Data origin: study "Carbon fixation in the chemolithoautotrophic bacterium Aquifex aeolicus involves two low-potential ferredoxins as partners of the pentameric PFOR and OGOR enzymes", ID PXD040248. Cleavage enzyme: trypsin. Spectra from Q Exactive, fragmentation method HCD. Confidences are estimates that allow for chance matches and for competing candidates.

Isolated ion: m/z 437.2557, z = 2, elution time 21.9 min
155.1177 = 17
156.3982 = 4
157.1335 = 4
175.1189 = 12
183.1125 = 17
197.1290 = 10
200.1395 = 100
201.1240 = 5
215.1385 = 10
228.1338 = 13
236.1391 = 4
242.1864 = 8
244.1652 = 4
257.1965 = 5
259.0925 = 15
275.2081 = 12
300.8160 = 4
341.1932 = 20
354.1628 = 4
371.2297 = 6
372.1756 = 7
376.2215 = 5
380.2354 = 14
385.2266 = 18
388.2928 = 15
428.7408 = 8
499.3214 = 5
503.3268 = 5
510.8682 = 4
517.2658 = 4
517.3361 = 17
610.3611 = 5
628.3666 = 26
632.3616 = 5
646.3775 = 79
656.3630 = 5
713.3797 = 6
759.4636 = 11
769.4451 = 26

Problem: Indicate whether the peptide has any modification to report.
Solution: None.

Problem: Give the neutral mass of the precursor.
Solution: 872.497 Da, the result of (m/z minus 1.00728) times 2.

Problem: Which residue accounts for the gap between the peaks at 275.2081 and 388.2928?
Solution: They sit 113.0847 apart, and that matches leucine or isoleucine (L/I) (residue mass 113.0841).

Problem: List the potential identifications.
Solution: NIEELKK (confident, 99%)

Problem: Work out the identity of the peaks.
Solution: 275.2081 y2 | 388.2928 y3 | 517.3361 y4 | 646.3775 y5 | 759.4636 y6 | 380.2354 y6²⁺ | 228.1338 b2 | 257.1965 y2-H2O | 499.3214 y4-H2O | 628.3666 y5-H2O | 371.2297 y6-H2O²⁺ | 200.1395 a2 | 428.7408 prec-NH3²⁺ | 242.1864 internal-LK | 259.0925 internal-EE | 372.1756 internal-IEE

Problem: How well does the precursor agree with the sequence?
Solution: With a calculated m/z of 437.2556, the error comes to +0.1 ppm.